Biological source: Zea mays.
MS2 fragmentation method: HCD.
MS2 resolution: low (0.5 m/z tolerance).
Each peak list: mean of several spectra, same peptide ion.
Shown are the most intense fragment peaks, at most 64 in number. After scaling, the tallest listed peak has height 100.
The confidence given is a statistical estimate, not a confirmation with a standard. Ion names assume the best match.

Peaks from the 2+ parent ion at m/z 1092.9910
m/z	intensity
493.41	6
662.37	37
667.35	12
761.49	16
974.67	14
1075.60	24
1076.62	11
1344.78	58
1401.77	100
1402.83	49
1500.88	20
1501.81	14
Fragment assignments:
  662.37 y6
  667.35 b6-H2O
  761.49 y7
  974.67 y10
  1075.60 y11
  1076.62 y11+i
  1344.78 y14
  1401.77 y15
  1402.83 y15+i
  1500.88 y16
  1501.81 y16+i
Candidate peptides: {"M(+15.99)SSSEM(+15.99)VGPGDTAAAVAVSTER": "strong"}
Modifications: oxidation on M1 and oxidation on M6
Share of listed intensity explained: 98%
Cleavages seen: 7 of 21